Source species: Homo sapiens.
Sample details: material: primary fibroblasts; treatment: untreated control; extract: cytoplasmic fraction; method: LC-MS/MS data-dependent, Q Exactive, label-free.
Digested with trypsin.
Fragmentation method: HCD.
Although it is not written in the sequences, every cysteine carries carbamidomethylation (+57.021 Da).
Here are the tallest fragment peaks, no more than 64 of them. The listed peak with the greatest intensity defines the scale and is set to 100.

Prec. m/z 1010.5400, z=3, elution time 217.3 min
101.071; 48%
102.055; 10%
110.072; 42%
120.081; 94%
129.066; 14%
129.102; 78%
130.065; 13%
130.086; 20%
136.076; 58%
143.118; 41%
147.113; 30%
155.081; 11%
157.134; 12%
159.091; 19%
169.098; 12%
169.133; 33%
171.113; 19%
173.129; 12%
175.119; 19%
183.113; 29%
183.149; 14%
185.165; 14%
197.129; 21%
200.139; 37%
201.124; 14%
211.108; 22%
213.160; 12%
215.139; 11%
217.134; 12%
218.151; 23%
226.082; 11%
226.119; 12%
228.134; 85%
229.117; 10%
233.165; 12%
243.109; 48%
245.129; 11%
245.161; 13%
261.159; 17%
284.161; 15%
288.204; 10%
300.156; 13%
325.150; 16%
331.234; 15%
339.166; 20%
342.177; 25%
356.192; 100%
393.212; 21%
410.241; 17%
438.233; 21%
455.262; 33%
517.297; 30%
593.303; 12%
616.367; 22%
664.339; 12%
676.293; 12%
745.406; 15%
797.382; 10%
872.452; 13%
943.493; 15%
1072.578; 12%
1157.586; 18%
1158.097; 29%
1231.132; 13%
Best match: LNQVIFPVSYNDKFYKDVLEVGELAK picked at isotope +1
How sure: strong
Chemical formula: C142H218N32O41
Theoretical neutral mass: 3027.5957 Da
Explained intensity: 69%
Source protein: N-alpha-acetyltransferase 50 (NAA50, Q9GZZ1)
Position in protein: 22-47
Taxon: Homo sapiens
Order taken from the database: L1-N2, F6-K16, D17-L19, G22-E23
Annotation: y1 (147.113), y2 (218.151), y3 (331.234), y5 (517.297), y6 (616.367), y7 (745.406), y10 (1072.578), y21^2+ (1231.132), b2 (228.134), b3 (356.192), b4 (455.262), y1-H2O (129.102), y1-NH3 (130.086), y2-NH3 (201.124), b2-NH3 (211.108), b3-NH3 (339.166), b4-NH3 (438.233), a2 (200.139), int PV-CO (169.133), int VI-CO (185.165), int PV (197.129), int VI (213.160), int FP-CO (217.134), int EV (229.117), int IF-CO (233.165), int NQ (243.109), int FP (245.129), int IF (261.159), int PVS (284.161), int GEL (300.156), int NQV (342.177), int PVSYND (676.293), immonium Q (101.071), immonium E (102.055), immonium F (120.081), immonium Y (136.076)